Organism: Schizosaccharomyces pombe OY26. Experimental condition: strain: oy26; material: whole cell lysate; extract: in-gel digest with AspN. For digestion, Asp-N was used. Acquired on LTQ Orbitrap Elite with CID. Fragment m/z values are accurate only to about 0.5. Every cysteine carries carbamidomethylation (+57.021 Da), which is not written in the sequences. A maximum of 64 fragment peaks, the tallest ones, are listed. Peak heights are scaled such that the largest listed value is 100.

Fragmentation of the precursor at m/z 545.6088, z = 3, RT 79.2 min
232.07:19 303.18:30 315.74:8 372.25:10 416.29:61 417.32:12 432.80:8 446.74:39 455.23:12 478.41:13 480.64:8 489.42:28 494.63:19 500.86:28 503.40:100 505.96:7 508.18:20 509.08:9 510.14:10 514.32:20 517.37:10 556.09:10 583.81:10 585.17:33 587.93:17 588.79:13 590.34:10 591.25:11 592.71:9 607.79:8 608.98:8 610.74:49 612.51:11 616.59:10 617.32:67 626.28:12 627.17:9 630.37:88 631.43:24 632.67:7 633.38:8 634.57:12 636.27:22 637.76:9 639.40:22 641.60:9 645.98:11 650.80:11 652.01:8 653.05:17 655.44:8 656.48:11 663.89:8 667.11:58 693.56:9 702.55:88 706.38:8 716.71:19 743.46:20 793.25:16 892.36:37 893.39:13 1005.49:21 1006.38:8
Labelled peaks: 503.40 b10++; 630.37 y6; 702.55 b14++; 416.29 y4; 667.11 b13++; 610.74 b12++; 446.74 b9++; 892.36 b9; 303.18 y3; 631.43 y6 13C; 636.27 a7; 1005.49 b10; 514.32 y5-NH3; 743.46 y7; 232.07 y2; 793.25 b8; 893.39 b9 13C; 417.32 y4 13C; 656.48 y13++; 372.25 y7++; 693.56 b14-H2O++; 315.74 y6++; 607.79 y12++; 1006.38 b10 13C
Candidates, best first: {"DAHPGGEEVLVDLAGR": "99%"}
Formula: C69H111N21O25 | Monoisotopic mass: 1633.8060 Da | Explained intensity: 58% | Bonds covered: 8 of 15 | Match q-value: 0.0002 | Source protein: Probable cytochrome b5 2 (oca8, Q9USM6) | Protein positions: 36-51 | Neutral mass: 1633.805 Da | Residues whose order the peaks leave open: D1-H3, G5-E8, V11-D12, G15-R16